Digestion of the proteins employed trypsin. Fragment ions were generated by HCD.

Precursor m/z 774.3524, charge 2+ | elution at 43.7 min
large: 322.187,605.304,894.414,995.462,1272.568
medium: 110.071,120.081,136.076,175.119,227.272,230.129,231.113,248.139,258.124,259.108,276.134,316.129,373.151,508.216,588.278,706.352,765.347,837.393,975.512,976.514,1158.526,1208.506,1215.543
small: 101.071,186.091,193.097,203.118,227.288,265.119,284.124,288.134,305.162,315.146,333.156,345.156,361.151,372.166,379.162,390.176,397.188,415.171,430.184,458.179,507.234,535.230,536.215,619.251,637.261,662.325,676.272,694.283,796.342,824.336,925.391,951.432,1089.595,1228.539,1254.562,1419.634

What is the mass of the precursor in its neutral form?
M = (m/z − 1.00728) × 2 = 1546.690 Da.

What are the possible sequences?
QFGGYTGMTPADFR
Confidence: confident

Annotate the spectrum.
101.071 (a1), 120.081 (Imm-F), 136.076 (Imm-Y), 175.119 (y1), 248.139 (a2), 258.124 (b2-H2O), 259.108 (b2-NH3), 265.119 (internal YT), 276.134 (b2), 284.124 (internal PAD), 305.162 (a3), 315.146 (b3-H2O), 316.129 (b3-NH3), 322.187 (y2), 333.156 (b3), 372.166 (b4-H2O), 373.151 (b4-NH3), 379.162 (internal GGYT), 390.176 (b4), 535.230 (b5-H2O), 536.215 (b5-NH3), 588.278 (y5-NH3), 605.304 (y5), 637.261 (b6-NH3), 694.283 (b7-NH3), 706.352 (y6), 765.347 (precursor-H2O 2+), 824.336 (b8-H2O), 837.393 (y7), 894.414 (y8), 925.391 (b9-H2O), 995.462 (y9), 1158.526 (y10), 1208.506 (b12-H2O), 1215.543 (y11), 1254.562 (y12-H2O), 1272.568 (y12), 1419.634 (y13)

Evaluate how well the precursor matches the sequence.
By calculation the m/z is 774.3510, which means an error of +1.8 ppm.

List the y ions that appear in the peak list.
y1, y2, y5, y6, y7, y8, y9, y10, y11, y12 and y13.

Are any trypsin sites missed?
None.

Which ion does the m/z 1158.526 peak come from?
m/z 1158.526 = y10; the last 10 residues (YTGMTPADFR), charge 1+.